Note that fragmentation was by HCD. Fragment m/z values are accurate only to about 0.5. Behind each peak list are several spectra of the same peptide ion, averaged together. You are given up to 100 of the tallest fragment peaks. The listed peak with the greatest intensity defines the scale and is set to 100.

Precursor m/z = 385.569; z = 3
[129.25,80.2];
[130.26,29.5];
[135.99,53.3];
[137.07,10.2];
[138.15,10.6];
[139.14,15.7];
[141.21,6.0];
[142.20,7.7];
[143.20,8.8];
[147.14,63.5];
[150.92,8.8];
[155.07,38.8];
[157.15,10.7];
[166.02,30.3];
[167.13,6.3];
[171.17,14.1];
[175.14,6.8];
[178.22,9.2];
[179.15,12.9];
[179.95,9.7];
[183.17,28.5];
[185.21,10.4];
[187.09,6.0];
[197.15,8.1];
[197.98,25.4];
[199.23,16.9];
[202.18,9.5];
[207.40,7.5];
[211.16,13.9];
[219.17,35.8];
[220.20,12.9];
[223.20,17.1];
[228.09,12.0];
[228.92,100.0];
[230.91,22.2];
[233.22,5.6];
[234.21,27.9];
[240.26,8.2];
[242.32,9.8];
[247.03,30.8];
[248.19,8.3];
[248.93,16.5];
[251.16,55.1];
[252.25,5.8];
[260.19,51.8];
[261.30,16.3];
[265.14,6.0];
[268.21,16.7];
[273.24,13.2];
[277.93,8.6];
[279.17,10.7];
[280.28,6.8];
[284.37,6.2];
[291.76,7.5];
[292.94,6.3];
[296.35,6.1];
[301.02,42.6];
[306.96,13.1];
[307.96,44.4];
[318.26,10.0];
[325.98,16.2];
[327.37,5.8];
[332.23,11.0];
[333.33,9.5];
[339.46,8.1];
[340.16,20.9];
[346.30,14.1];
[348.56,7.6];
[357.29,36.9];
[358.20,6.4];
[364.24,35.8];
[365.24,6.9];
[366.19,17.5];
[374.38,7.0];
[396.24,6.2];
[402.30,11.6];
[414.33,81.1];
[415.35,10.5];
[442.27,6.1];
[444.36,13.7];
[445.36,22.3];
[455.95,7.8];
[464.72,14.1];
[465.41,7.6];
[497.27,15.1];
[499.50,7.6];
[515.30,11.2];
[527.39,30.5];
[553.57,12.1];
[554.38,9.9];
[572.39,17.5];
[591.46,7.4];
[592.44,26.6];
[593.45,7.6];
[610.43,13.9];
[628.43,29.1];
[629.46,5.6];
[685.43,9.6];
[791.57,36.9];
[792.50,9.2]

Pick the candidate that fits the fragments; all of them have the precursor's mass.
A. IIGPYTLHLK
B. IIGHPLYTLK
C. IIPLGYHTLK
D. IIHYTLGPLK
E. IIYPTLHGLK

Answer: D

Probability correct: 99%
Peak identities:
Imm-Y	135.99
y1	147.14
y2	260.19
b3-H2O	346.30
y3	357.29
y3 isotope	358.20
b3	364.24
b3 isotope	365.24
y4	414.33
y4 isotope	415.35
y8++	464.72
y5	527.39
y6 or b5	628.43
y7	791.57
y7 isotope	792.50